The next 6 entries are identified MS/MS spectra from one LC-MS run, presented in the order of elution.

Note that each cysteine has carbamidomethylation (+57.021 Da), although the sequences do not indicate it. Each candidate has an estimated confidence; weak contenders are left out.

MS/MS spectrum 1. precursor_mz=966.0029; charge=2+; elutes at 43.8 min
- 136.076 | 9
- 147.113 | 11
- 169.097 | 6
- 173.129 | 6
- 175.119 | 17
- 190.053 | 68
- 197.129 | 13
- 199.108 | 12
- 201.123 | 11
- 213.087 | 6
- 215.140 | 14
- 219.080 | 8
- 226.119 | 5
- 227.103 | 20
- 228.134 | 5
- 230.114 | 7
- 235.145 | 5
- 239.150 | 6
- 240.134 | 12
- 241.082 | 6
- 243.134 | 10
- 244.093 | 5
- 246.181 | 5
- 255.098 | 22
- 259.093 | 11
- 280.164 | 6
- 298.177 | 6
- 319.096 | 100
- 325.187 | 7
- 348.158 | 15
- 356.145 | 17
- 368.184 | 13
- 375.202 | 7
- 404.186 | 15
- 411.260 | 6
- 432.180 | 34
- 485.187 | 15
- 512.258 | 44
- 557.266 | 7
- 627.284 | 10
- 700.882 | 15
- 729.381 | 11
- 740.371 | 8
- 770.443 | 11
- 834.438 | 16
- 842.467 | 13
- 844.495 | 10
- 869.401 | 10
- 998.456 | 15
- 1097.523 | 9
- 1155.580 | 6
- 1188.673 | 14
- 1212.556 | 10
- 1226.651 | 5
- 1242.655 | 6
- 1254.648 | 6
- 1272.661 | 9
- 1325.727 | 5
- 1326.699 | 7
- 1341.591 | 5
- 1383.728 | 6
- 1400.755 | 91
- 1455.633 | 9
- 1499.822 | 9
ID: (ac)-M(ox)ELVPDTSRPPLQYVK
Assignment confidence: 99%
Matched intensity: 52%
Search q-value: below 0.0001
Observed mass: 1929.991 Da
Fragment ions:
- 136.076 | 9 [Imm-Y]
- 147.113 | 11 [y1]
- 169.097 | 6 [?]
- 173.129 | 6 [?]
- 175.119 | 17 [?]
- 190.053 | 68 [b1]
- 197.129 | 13 [internal VP]
- 199.108 | 12 [?]
- 201.123 | 11 [?]
- 213.087 | 6 [internal PD]
- 215.140 | 14 [internal EL-CO]
- 219.080 | 8 [?]
- 226.119 | 5 [?]
- 227.103 | 20 [?]
- 228.134 | 5 [?]
- 230.114 | 7 [?]
- 235.145 | 5 [?]
- 239.150 | 6 [?]
- 240.134 | 12 [?]
- 241.082 | 6 [?]
- 243.134 | 10 [internal EL]
- 244.093 | 5 [?]
- 246.181 | 5 [y2]
- 255.098 | 22 [b2-CH4SO]
- 259.093 | 11 [?]
- 280.164 | 6 [?]
- 298.177 | 6 [?]
- 319.096 | 100 [b2]
- 325.187 | 7 [?]
- 348.158 | 15 [?]
- 356.145 | 17 [?]
- 368.184 | 13 [b3-CH4SO]
- 375.202 | 7 [?]
- 404.186 | 15 [a3]
- 411.260 | 6 [?]
- 432.180 | 34 [b3]
- 485.187 | 15 [?]
- 512.258 | 44 [?]
- 557.266 | 7 [internal PDTSR]
- 627.284 | 10 [?]
- 700.882 | 15 [y12²⁺]
- 729.381 | 11 [?]
- 740.371 | 8 [?]
- 770.443 | 11 [?]
- 834.438 | 16 [?]
- 842.467 | 13 [?]
- 844.495 | 10 [y7]
- 869.401 | 10 [?]
- 998.456 | 15 [?]
- 1097.523 | 9 [?]
- 1155.580 | 6 [?]
- 1188.673 | 14 [y10]
- 1212.556 | 10 [?]
- 1226.651 | 5 [?]
- 1242.655 | 6 [?]
- 1254.648 | 6 [?]
- 1272.661 | 9 [?]
- 1325.727 | 5 [?]
- 1326.699 | 7 [?]
- 1341.591 | 5 [?]
- 1383.728 | 6 [y12-NH3]
- 1400.755 | 91 [y12]
- 1455.633 | 9 [?]
- 1499.822 | 9 [y13]

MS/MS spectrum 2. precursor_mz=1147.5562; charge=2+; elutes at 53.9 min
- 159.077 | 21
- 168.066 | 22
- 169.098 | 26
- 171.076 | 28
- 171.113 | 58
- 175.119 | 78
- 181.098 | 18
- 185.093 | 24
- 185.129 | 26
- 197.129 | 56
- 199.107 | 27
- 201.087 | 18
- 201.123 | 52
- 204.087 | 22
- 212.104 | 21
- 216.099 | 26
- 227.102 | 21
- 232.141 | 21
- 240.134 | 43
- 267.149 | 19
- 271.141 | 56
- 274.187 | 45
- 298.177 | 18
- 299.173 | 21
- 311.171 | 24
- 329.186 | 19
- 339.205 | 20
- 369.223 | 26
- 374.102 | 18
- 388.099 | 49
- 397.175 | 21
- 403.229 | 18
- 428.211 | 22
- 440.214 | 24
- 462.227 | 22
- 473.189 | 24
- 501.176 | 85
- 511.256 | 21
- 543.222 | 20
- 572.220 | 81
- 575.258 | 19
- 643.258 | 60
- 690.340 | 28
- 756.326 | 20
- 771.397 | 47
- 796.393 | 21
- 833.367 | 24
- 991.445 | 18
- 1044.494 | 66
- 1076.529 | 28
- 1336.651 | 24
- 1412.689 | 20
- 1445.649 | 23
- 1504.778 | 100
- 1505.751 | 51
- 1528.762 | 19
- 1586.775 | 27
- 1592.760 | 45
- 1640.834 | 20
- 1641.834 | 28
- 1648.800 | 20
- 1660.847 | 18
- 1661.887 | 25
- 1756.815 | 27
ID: AIQDM(ox)AGSPAFLGITDEVTEGR
Assignment confidence: 99%
Matched intensity: 24%
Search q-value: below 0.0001
Observed mass: 2293.098 Da
Fragment ions:
- 159.077 | 21 [?]
- 168.066 | 22 [?]
- 169.098 | 26 [?]
- 171.076 | 28 [?]
- 171.113 | 58 [?]
- 175.119 | 78 [y1]
- 181.098 | 18 [?]
- 185.093 | 24 [?]
- 185.129 | 26 [b2]
- 197.129 | 56 [?]
- 199.107 | 27 [?]
- 201.087 | 18 [?]
- 201.123 | 52 [?]
- 204.087 | 22 [?]
- 212.104 | 21 [?]
- 216.099 | 26 [internal AGS]
- 227.102 | 21 [?]
- 232.141 | 21 [y2]
- 240.134 | 43 [?]
- 267.149 | 19 [?]
- 271.141 | 56 [?]
- 274.187 | 45 [?]
- 298.177 | 18 [?]
- 299.173 | 21 [?]
- 311.171 | 24 [?]
- 329.186 | 19 [?]
- 339.205 | 20 [?]
- 369.223 | 26 [?]
- 374.102 | 18 [?]
- 388.099 | 49 [?]
- 397.175 | 21 [?]
- 403.229 | 18 [?]
- 428.211 | 22 [b4]
- 440.214 | 24 [?]
- 462.227 | 22 [y4]
- 473.189 | 24 [?]
- 501.176 | 85 [?]
- 511.256 | 21 [?]
- 543.222 | 20 [?]
- 572.220 | 81 [?]
- 575.258 | 19 [b5]
- 643.258 | 60 [?]
- 690.340 | 28 [y6]
- 756.326 | 20 [?]
- 771.397 | 47 [?]
- 796.393 | 21 [y15²⁺]
- 833.367 | 24 [?]
- 991.445 | 18 [y19²⁺]
- 1044.494 | 66 [?]
- 1076.529 | 28 [y10]
- 1336.651 | 24 [y12]
- 1412.689 | 20 [?]
- 1445.649 | 23 [?]
- 1504.778 | 100 [y14]
- 1505.751 | 51 [?]
- 1528.762 | 19 [?]
- 1586.775 | 27 [b16-H2O]
- 1592.760 | 45 [?]
- 1640.834 | 20 [?]
- 1641.834 | 28 [?]
- 1648.800 | 20 [y16]
- 1660.847 | 18 [?]
- 1661.887 | 25 [?]
- 1756.815 | 27 [?]

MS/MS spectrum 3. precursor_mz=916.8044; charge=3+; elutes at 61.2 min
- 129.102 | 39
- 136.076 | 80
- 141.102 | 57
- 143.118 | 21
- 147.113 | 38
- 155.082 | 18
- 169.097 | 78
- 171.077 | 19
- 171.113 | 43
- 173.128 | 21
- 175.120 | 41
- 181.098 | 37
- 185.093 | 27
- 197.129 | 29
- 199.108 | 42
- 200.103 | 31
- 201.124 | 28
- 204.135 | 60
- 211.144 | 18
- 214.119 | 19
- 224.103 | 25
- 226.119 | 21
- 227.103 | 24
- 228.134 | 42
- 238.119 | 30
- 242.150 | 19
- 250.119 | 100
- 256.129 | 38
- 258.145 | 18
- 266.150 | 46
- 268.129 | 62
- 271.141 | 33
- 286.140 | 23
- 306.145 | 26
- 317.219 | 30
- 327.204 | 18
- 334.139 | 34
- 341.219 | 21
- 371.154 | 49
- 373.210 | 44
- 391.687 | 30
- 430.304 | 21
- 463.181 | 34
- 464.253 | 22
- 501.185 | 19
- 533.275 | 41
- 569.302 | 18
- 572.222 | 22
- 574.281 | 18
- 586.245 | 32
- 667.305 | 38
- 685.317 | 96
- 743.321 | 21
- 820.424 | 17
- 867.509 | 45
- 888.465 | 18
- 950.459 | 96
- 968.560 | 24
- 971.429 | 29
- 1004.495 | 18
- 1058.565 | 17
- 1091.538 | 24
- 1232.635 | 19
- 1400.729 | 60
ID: VPSADSQPPAPTSLPASSGLDDLDLLGK
Assignment confidence: 90%
Matched intensity: 39%
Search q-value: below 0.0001
Observed mass: 2747.391 Da
Fragment ions:
- 129.102 | 39 [y1-H2O]
- 136.076 | 80 [?]
- 141.102 | 57 [?]
- 143.118 | 21 [?]
- 147.113 | 38 [y1]
- 155.082 | 18 [?]
- 169.097 | 78 [?]
- 171.077 | 19 [?]
- 171.113 | 43 [?]
- 173.128 | 21 [?]
- 175.120 | 41 [?]
- 181.098 | 37 [?]
- 185.093 | 27 [?]
- 197.129 | 29 [b2]
- 199.108 | 42 [?]
- 200.103 | 31 [?]
- 201.124 | 28 [?]
- 204.135 | 60 [y2]
- 211.144 | 18 [?]
- 214.119 | 19 [?]
- 224.103 | 25 [?]
- 226.119 | 21 [?]
- 227.103 | 24 [?]
- 228.134 | 42 [?]
- 238.119 | 30 [internal PSA-H2O]
- 242.150 | 19 [?]
- 250.119 | 100 [?]
- 256.129 | 38 [internal PSA]
- 258.145 | 18 [internal SGL]
- 266.150 | 46 [b3-H2O]
- 268.129 | 62 [internal PTS-H2O]
- 271.141 | 33 [?]
- 286.140 | 23 [internal PTS]
- 306.145 | 26 [?]
- 317.219 | 30 [y3]
- 327.204 | 18 [?]
- 334.139 | 34 [?]
- 341.219 | 21 [?]
- 371.154 | 49 [internal PSAD]
- 373.210 | 44 [?]
- 391.687 | 30 [?]
- 430.304 | 21 [y4]
- 463.181 | 34 [?]
- 464.253 | 22 [internal PPAPT]
- 501.185 | 19 [?]
- 533.275 | 41 [?]
- 569.302 | 18 [?]
- 572.222 | 22 [?]
- 574.281 | 18 [?]
- 586.245 | 32 [internal PSADSQ]
- 667.305 | 38 [b7-H2O]
- 685.317 | 96 [b7]
- 743.321 | 21 [?]
- 820.424 | 17 [?]
- 867.509 | 45 [?]
- 888.465 | 18 [y8]
- 950.459 | 96 [b10]
- 968.560 | 24 [?]
- 971.429 | 29 [?]
- 1004.495 | 18 [?]
- 1058.565 | 17 [y10]
- 1091.538 | 24 [?]
- 1232.635 | 19 [y12]
- 1400.729 | 60 [y14]

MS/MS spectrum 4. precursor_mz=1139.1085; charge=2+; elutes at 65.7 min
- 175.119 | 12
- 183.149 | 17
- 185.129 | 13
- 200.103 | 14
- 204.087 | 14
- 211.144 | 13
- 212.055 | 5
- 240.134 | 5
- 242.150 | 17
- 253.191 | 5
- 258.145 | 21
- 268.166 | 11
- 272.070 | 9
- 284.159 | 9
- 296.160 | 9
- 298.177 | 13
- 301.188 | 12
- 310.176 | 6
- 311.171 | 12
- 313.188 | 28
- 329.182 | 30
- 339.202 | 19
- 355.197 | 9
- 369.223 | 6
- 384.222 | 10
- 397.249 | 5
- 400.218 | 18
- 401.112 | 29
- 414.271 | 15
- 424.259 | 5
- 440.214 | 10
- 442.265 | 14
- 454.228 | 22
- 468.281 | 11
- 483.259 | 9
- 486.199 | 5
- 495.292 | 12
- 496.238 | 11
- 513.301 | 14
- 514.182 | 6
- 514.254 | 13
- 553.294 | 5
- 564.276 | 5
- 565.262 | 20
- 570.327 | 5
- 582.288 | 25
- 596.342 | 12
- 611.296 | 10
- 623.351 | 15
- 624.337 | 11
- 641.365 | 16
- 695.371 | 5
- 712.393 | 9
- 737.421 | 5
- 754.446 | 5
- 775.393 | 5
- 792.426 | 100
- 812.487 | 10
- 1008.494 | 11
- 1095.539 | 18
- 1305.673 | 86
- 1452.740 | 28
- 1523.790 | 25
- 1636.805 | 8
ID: LASGLAQLAFPLSSEPIQGSYK
Assignment confidence: 99%
Matched intensity: 75%
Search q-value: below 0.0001
Observed mass: 2276.202 Da
Fragment ions:
- 175.119 | 12 [?]
- 183.149 | 17 [internal PL-CO]
- 185.129 | 13 [b2]
- 200.103 | 14 [internal AQ]
- 204.087 | 14 [?]
- 211.144 | 13 [internal PL]
- 212.055 | 5 [?]
- 240.134 | 5 [internal SGL-H2O]
- 242.150 | 17 [internal QL]
- 253.191 | 5 [?]
- 258.145 | 21 [internal SGL]
- 268.166 | 11 [?]
- 272.070 | 9 [?]
- 284.159 | 9 [?]
- 296.160 | 9 [?]
- 298.177 | 13 [internal PLS]
- 301.188 | 12 [a4]
- 310.176 | 6 [y2]
- 311.171 | 12 [b4-H2O]
- 313.188 | 28 [internal LAQ]
- 329.182 | 30 [b4]
- 339.202 | 19 [internal PIQ]
- 355.197 | 9 [?]
- 369.223 | 6 [?]
- 384.222 | 10 [internal AQLA]
- 397.249 | 5 [?]
- 400.218 | 18 [?]
- 401.112 | 29 [?]
- 414.271 | 15 [a5]
- 424.259 | 5 [b5-H2O]
- 440.214 | 10 [?]
- 442.265 | 14 [b5]
- 454.228 | 22 [y4]
- 468.281 | 11 [?]
- 483.259 | 9 [internal PIQGS]
- 486.199 | 5 [?]
- 495.292 | 12 [b6-H2O]
- 496.238 | 11 [?]
- 513.301 | 14 [b6]
- 514.182 | 6 [?]
- 514.254 | 13 [internal PLSSE]
- 553.294 | 5 [?]
- 564.276 | 5 [y5-H2O]
- 565.262 | 20 [y5-NH3]
- 570.327 | 5 [?]
- 582.288 | 25 [y5]
- 596.342 | 12 [?]
- 611.296 | 10 [?]
- 623.351 | 15 [b7-H2O]
- 624.337 | 11 [b7-NH3]
- 641.365 | 16 [b7]
- 695.371 | 5 [y6]
- 712.393 | 9 [?]
- 737.421 | 5 [b8-NH3]
- 754.446 | 5 [b8]
- 775.393 | 5 [y7-NH3]
- 792.426 | 100 [y7]
- 812.487 | 10 [?]
- 1008.494 | 11 [y9]
- 1095.539 | 18 [y10]
- 1305.673 | 86 [y12]
- 1452.740 | 28 [y13]
- 1523.790 | 25 [y14]
- 1636.805 | 8 [?]

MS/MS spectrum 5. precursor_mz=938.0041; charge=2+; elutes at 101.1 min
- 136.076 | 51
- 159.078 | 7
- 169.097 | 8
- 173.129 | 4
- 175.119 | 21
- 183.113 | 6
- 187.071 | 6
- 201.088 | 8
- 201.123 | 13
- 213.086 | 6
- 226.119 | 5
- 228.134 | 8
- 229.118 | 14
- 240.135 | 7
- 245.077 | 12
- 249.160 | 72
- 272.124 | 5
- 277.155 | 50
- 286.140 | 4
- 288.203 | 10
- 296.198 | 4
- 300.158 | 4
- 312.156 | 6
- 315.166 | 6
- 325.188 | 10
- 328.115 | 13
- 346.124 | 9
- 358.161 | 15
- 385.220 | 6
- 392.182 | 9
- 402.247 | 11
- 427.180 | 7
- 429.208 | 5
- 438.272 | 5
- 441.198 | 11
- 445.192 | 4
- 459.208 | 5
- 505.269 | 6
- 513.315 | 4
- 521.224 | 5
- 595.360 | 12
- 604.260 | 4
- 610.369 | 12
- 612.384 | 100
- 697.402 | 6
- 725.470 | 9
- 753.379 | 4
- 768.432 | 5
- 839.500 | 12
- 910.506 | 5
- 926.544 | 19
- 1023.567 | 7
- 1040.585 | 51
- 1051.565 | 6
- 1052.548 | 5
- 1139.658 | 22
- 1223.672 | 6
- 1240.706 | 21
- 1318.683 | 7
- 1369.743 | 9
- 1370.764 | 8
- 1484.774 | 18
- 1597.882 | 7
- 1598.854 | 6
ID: LYIDETVNSNIPINLR with an M+1 precursor
Assignment confidence: 90%
Matched intensity: 78%
Observed mass: 1873.994 Da (M+1 peak)
Fragment ions:
- 136.076 | 51 [Imm-Y]
- 159.078 | 7 [?]
- 169.097 | 8 [?]
- 173.129 | 4 [internal TV-CO]
- 175.119 | 21 [y1]
- 183.113 | 6 [internal TV-H2O]
- 187.071 | 6 [?]
- 201.088 | 8 [?]
- 201.123 | 13 [internal TV]
- 213.086 | 6 [?]
- 226.119 | 5 [?]
- 228.134 | 8 [internal NI]
- 229.118 | 14 [internal ID]
- 240.135 | 7 [?]
- 245.077 | 12 [internal DE]
- 249.160 | 72 [a2]
- 272.124 | 5 [?]
- 277.155 | 50 [b2]
- 286.140 | 4 [?]
- 288.203 | 10 [y2]
- 296.198 | 4 [?]
- 300.158 | 4 [?]
- 312.156 | 6 [?]
- 315.166 | 6 [internal TVN]
- 325.188 | 10 [internal NIP]
- 328.115 | 13 [internal DET-H2O]
- 346.124 | 9 [internal DET]
- 358.161 | 15 [internal IDE]
- 385.220 | 6 [y3-NH3]
- 392.182 | 9 [internal YID]
- 402.247 | 11 [y3]
- 427.180 | 7 [?]
- 429.208 | 5 [internal NSNI]
- 438.272 | 5 [internal NIPI]
- 441.198 | 11 [?]
- 445.192 | 4 [internal DETV]
- 459.208 | 5 [internal IDET]
- 505.269 | 6 [b4]
- 513.315 | 4 [?]
- 521.224 | 5 [internal YIDE]
- 595.360 | 12 [y5-NH3]
- 604.260 | 4 [?]
- 610.369 | 12 [?]
- 612.384 | 100 [y5]
- 697.402 | 6 [?]
- 725.470 | 9 [y6]
- 753.379 | 4 [?]
- 768.432 | 5 [?]
- 839.500 | 12 [?]
- 910.506 | 5 [?]
- 926.544 | 19 [y8]
- 1023.567 | 7 [y9-NH3]
- 1040.585 | 51 [y9]
- 1051.565 | 6 [?]
- 1052.548 | 5 [?]
- 1139.658 | 22 [y10]
- 1223.672 | 6 [y11-NH3]
- 1240.706 | 21 [y11]
- 1318.683 | 7 [?]
- 1369.743 | 9 [y12]
- 1370.764 | 8 [?]
- 1484.774 | 18 [y13]
- 1597.882 | 7 [?]
- 1598.854 | 6 [?]

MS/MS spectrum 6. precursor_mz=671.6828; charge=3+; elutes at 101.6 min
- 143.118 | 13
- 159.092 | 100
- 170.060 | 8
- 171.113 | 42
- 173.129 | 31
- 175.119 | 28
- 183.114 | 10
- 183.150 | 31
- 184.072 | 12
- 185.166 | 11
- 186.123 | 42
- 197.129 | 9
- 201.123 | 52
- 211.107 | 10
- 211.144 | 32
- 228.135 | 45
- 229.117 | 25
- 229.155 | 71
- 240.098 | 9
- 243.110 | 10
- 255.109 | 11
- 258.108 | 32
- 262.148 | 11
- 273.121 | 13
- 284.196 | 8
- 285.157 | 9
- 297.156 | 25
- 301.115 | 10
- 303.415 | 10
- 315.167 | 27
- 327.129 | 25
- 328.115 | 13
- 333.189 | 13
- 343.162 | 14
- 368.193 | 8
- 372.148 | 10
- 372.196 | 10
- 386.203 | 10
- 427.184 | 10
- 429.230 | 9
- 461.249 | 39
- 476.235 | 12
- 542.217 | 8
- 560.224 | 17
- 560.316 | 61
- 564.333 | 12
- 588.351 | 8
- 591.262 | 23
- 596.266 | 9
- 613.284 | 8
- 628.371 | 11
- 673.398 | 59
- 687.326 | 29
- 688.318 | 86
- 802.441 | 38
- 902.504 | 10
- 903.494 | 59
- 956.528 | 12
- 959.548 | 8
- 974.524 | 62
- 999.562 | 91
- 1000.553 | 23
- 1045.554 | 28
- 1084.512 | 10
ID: LNDAAAGLNQAATELVQASR
Assignment confidence: 99%
Matched intensity: 37%
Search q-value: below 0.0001
Observed mass: 2012.027 Da
Fragment ions:
- 143.118 | 13 [?]
- 159.092 | 100 [?]
- 170.060 | 8 [?]
- 171.113 | 42 [?]
- 173.129 | 31 [?]
- 175.119 | 28 [y1]
- 183.114 | 10 [?]
- 183.150 | 31 [?]
- 184.072 | 12 [?]
- 185.166 | 11 [?]
- 186.123 | 42 [?]
- 197.129 | 9 [?]
- 201.123 | 52 [?]
- 211.107 | 10 [b2-NH3]
- 211.144 | 32 [?]
- 228.135 | 45 [b2]
- 229.117 | 25 [?]
- 229.155 | 71 [?]
- 240.098 | 9 [?]
- 243.110 | 10 [?]
- 255.109 | 11 [?]
- 258.108 | 32 [internal DAA]
- 262.148 | 11 [y2]
- 273.121 | 13 [?]
- 284.196 | 8 [?]
- 285.157 | 9 [internal GLN]
- 297.156 | 25 [?]
- 301.115 | 10 [internal NDA]
- 303.415 | 10 [?]
- 315.167 | 27 [a3]
- 327.129 | 25 [?]
- 328.115 | 13 [?]
- 333.189 | 13 [y3]
- 343.162 | 14 [b3]
- 368.193 | 8 [?]
- 372.148 | 10 [?]
- 372.196 | 10 [?]
- 386.203 | 10 [internal VQAS]
- 427.184 | 10 [?]
- 429.230 | 9 [?]
- 461.249 | 39 [y4]
- 476.235 | 12 [?]
- 542.217 | 8 [?]
- 560.224 | 17 [?]
- 560.316 | 61 [y5]
- 564.333 | 12 [?]
- 588.351 | 8 [?]
- 591.262 | 23 [?]
- 596.266 | 9 [b7-NH3]
- 613.284 | 8 [b7]
- 628.371 | 11 [?]
- 673.398 | 59 [y6]
- 687.326 | 29 [?]
- 688.318 | 86 [?]
- 802.441 | 38 [y7]
- 902.504 | 10 [?]
- 903.494 | 59 [y8]
- 956.528 | 12 [y9-H2O]
- 959.548 | 8 [?]
- 974.524 | 62 [y9]
- 999.562 | 91 [?]
- 1000.553 | 23 [?]
- 1045.554 | 28 [y10]
- 1084.512 | 10 [?]

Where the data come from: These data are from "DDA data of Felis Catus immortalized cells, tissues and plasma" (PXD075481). This one is from Felis catus. Tissue homogenized in 8 M urea, reduced (TCEP), alkylated (iodoacetamide), trypsin digested, C18 cleaned; nanoLC DDA on Q Exactive HF, mostly 4 h gradients, three replicate runs per tissue. Recorded for this sample: material: brain tissue; health: healthy. Cleaved with trypsin. Tandem mass spectra were obtained on Q Exactive HF by means of HCD fragmentation.